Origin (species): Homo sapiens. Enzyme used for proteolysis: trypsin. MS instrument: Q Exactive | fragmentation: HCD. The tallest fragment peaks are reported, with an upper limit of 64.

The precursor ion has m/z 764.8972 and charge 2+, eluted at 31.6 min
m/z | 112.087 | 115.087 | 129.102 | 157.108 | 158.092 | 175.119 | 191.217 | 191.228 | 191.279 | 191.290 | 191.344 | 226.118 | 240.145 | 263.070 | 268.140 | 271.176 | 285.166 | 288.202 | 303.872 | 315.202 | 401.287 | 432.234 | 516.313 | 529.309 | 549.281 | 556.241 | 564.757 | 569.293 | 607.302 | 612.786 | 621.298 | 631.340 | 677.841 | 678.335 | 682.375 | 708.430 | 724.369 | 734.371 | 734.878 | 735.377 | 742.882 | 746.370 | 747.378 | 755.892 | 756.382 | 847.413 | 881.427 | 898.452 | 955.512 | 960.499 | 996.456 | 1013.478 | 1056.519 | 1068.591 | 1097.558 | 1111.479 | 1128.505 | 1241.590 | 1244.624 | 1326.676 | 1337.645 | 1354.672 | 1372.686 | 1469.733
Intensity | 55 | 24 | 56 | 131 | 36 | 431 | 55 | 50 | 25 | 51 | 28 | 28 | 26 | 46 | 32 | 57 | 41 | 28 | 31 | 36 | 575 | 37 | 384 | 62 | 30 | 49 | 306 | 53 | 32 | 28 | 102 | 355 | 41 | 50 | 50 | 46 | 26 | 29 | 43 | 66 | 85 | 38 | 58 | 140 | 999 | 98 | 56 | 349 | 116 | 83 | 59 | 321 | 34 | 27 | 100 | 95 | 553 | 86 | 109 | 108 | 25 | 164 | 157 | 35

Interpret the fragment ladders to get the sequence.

Precursor at m/z 764.8972 and 2+, hence neutral mass 1527.780 Da.

y-ion series, C-terminus onward, starting at 19.018 (water plus a proton):
y1 175.119: +156.101 = R
y2 288.202: +113.083 = L/I
y3 401.287: +113.085 = L/I
y4 516.313: +115.026 = D
y5 631.340: +115.027 = D
y6 746.370: +115.030 = D
y7 847.413: +101.043 = T
y8 960.499: +113.086 = L/I
y9 1097.558: +137.059 = H
y10 1244.624: +147.066 = F
y11 1372.686: +128.062 = Q
Beyond the last y ion, up to the whole peptide (MH+): 156.10 = R

Beginning at a proton (1.007), read the b ions from the N-terminus:
b2 285.166: +284.159 = possibly Q + R
b3 432.234: +147.068 = F
b4 569.293: +137.059 = H
b5 682.375: +113.082 = L/I
b7 898.452: +216.077 = possibly D + T, or E + S
b8 1013.478: +115.026 = D
b9 1128.505: +115.027 = D
b10 1241.590: +113.085 = L/I
b11 1354.672: +113.082 = L/I
Step from the last b ion to MH+ less water: 156.10 = R

Matched to RQFHLTDDDLLR, 1527.779 Da calc. The ladders do not distinguish L from I.

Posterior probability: 0.99
What each peak is: 112.087 -> imm(R-17); 157.108 -> y1-18; 158.092 -> y1-17; 175.119 -> y1; 268.140 -> b2-17; 271.176 -> y2-17; 285.166 -> b2; 288.202 -> y2; 401.287 -> y3; 432.234 -> b3; 516.313 -> y4; 549.281 -> y9^2; 556.241 -> b9-17^2; 564.757 -> b9^2; 569.293 -> b4; 612.786 -> b10-17^2; 621.298 -> b10^2; 631.340 -> y5; 677.841 -> b11^2; 678.335 -> y11-17^2; 682.375 -> b5; 746.370 -> y6; 755.892 -> parent-18^2; 756.382 -> parent-17^2; 847.413 -> y7; 881.427 -> b7-17; 898.452 -> b7; 960.499 -> y8; 996.456 -> b8-17; 1013.478 -> b8; 1097.558 -> y9; 1111.479 -> b9-17; 1128.505 -> b9; 1241.590 -> b10; 1244.624 -> y10; 1326.676 -> a11; 1337.645 -> b11-17; 1354.672 -> b11; 1372.686 -> y11